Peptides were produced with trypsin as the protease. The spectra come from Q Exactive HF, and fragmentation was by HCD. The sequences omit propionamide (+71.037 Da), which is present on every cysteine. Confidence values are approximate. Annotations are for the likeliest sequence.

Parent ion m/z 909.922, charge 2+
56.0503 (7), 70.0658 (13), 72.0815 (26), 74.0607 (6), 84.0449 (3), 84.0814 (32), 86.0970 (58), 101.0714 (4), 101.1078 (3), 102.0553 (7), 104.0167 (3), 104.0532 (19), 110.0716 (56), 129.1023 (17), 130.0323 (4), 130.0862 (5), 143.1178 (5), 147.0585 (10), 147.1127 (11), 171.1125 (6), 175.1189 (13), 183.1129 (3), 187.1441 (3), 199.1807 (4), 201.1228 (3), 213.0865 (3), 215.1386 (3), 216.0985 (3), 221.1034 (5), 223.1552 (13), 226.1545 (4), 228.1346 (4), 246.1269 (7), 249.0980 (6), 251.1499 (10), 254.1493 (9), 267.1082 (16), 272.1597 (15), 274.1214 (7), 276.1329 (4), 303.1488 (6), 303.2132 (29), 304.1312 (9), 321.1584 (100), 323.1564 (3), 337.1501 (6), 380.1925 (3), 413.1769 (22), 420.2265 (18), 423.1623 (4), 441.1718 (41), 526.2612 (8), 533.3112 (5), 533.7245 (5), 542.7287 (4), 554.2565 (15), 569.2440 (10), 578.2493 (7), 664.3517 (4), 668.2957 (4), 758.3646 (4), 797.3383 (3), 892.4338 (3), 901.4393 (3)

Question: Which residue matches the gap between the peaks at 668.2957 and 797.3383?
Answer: The gap is 129.0426, which matches glutamate (E), residue mass 129.0426.

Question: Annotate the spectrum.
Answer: y1 +K (147.1127), y2 +C (321.1584), y3 +V (420.2265), y4 +L (533.3112), y5 +M (664.3517), y13²⁺ (758.3646), b4 (441.1718), b5 +I (554.2565), b6 +N (668.2957), b7 +E (797.3383), b10²⁺ +GET (542.7287), b11²⁺ +A (578.2493), y1-H2O (129.1023), y1-NH3 (130.0862), y2-H2O (303.1488), y2-NH3 (304.1312), b4-H2O (423.1623), b10-H2O²⁺ (533.7245), b11-H2O²⁺ (569.2440), a4 (413.1769), a5 (526.2612), internal HI-CO (223.1552), internal IN (228.1346), internal VC-CO (246.1269), internal EH-H2O (249.0980), internal HI (251.1499), internal EH (267.1082), internal VC (274.1214), internal EHI (380.1925), immonium V (72.0815), immonium T (74.0607), immonium E-H2O (84.0449), immonium K-NH3 (84.0814), immonium L/I (86.0970), immonium K (101.1078), immonium E (102.0553), immonium M (104.0532), immonium H (110.0716)

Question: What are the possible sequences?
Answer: SSEHINEGETAMLVCK [firm]

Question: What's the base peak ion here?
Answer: Ion y2 is the peak at m/z 321.1584: the last 2 residues (CK), charge 1+.